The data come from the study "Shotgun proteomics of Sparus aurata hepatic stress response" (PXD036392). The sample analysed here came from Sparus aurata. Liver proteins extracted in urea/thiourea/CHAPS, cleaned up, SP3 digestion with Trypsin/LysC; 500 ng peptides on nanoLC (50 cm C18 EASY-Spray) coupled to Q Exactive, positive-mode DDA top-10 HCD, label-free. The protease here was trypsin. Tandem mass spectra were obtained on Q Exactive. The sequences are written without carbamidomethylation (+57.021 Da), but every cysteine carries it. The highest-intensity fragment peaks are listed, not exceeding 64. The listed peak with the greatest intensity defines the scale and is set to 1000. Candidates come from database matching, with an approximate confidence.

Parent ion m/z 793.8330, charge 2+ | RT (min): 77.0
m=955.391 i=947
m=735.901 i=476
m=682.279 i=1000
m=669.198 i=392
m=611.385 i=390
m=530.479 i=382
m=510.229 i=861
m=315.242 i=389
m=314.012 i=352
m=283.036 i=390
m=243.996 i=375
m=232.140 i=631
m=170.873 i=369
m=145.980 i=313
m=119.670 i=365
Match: EMGSNLCLGDYDGR (prob. 90%)
Molecular formula: C63H99N19O25S2
Calculated monoisotopic mass: 1585.6501 Da
Explained intensity: 45%
Bonds covered: 4 of 13
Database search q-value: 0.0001
Source protein: asparaginase (ASPG, A0A671UXT4)
What each peak is:
ion	m/z
y2	232.140
y4	510.229
y6	682.279
y8	955.391